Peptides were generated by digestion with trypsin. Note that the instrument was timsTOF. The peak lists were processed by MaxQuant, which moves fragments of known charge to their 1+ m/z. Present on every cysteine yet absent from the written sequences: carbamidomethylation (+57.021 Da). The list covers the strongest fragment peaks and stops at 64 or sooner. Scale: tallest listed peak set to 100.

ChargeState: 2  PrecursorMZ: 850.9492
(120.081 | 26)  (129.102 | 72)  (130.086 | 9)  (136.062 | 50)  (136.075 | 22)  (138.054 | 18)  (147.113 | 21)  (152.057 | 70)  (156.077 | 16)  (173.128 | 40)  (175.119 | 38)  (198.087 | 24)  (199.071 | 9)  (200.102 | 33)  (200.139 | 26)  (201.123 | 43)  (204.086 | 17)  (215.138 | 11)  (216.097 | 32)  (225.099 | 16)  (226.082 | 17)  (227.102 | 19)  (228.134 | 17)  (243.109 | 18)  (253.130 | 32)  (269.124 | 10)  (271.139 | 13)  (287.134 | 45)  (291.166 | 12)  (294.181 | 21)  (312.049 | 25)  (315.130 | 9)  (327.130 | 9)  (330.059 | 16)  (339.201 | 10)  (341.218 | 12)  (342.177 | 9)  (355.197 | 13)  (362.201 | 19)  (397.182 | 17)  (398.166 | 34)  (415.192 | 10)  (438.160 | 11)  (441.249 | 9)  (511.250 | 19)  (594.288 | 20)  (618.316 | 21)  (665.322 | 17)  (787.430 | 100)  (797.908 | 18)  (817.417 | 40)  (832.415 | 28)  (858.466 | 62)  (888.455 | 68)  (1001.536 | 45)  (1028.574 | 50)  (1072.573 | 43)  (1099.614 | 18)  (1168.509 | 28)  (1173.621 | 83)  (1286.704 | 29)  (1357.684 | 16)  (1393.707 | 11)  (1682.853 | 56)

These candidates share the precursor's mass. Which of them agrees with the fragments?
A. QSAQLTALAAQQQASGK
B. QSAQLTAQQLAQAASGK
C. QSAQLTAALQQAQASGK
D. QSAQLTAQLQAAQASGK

(A)
Matched b and y ions by option: 13 for A, 10 for B, 11 for C and 10 for D.

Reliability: secure, 99%
Ions assigned: y1-H2O (129.10) | y1-NH3 (130.09) | y1 (147.11) | b2-H2O (198.09) | b2-NH3 (199.07) | b2 (216.10) | b3-H2O (269.12) | internal-AAQ (271.14) | b3 (287.13) | y3 (291.17) | y4 (362.20) | b4-H2O (397.18) | b4-NH3 (398.17) | b4 (415.19) | b5-NH3 (511.25) | y6 (618.32) | y8 (817.42) | y9 (888.46) | y10 (1001.54) | y11 (1072.57) | y12 (1173.62) | y13 (1286.70) | b14-NH3 (1393.71)